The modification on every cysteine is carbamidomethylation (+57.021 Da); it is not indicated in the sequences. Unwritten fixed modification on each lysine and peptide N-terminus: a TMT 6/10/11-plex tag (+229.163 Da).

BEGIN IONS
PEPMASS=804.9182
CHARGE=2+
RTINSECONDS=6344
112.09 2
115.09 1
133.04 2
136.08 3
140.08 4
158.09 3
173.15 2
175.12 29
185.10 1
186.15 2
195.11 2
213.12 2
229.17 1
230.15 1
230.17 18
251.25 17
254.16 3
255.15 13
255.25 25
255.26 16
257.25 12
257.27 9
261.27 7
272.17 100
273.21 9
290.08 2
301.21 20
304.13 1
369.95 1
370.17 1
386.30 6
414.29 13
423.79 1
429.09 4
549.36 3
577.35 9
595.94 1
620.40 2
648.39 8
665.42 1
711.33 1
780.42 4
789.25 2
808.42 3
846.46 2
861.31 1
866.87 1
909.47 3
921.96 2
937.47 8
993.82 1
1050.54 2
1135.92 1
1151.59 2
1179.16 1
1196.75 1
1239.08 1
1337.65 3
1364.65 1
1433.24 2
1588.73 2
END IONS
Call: ALYACELTADPR
Conf.: 0.99
PTMs: only the fixed ones | Molecular formula: C67[13C]4H114N17[15N]O22S | Theoretical neutral mass: 1607.8180 Da | Explained intensity: 66% | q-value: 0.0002 | Measured neutral mass: 1607.822 Da | Order not fixed by the main ion series: A9-D10
Fragment ions: 272.17 y2; 175.12 y1; 301.21 b1; 230.17 whole tag; 414.29 b2; 255.15 y2-NH3; 577.35 b3; 273.21 a1; 937.47 b6; 648.39 b4; 386.30 a2; 780.42 a5; 254.16 y2-H2O; 158.09 y1-NH3; 549.36 a3; 136.08 immonium Y; 808.42 b5; 909.47 a6; 1050.54 b7; 290.08 internal CE; 1151.59 b8; 133.04 immonium C(cam); 620.40 a4; 112.09 immonium R-NH3; 370.17 y3-NH3

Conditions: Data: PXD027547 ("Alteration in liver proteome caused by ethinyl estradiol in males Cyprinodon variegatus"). Species of origin: Cyprinodon variegatus. Experimental condition: run type: fraction series; material: liver; sex: male; TMT mix: 5 ethinyl estradiol 100 ng/L pools and 5 solvent control (DMSO) pools; time: 7 days exposure. Enzyme: trypsin. The experiment used LTQ Orbitrap Elite as its mass spectrometer.